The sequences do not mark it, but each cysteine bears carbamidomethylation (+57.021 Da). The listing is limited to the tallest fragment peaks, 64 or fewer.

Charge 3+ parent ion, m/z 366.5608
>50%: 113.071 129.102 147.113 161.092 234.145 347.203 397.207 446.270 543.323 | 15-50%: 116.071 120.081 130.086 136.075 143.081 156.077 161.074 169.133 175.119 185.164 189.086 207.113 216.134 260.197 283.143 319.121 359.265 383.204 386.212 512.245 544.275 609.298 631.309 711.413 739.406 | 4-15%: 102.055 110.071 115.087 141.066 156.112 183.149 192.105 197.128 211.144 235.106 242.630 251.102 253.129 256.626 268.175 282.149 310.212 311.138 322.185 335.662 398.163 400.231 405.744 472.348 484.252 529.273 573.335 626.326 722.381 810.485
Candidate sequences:
- KRDEPLVLK (0.99)
PTMs: none | Formula: C49H88N14O14 | Theoretical neutral mass: 1096.6604 Da | Intensity explained: 28% | Backbone bonds with an ion: 6 of 8 | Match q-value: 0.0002 | Residues whose order the peaks leave open: K1-D3
What each peak is:
147.11 → y1 +K
260.20 → y2 +L
359.27 → y3 +V
472.35 → y4 +L
400.23 → b3 +KRD
529.27 → b4 +E
626.33 → b5 +P
739.41 → b6 +L
129.10 → y1-H2O
130.09 → y1-NH3
268.18 → b2-NH3
383.20 → b3-NH3
192.11 → b3-NH3(2+)
512.25 → b4-NH3
256.63 → b4-NH3(2+)
609.30 → b5-NH3
722.38 → b6-NH3
711.41 → a6
310.21 → int(PLV)
102.06 → immonium E

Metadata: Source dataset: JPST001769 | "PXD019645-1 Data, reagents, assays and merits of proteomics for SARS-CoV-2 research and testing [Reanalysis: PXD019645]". Digestion: trypsin. Instrument of acquisition: Orbitrap Fusion Lumos.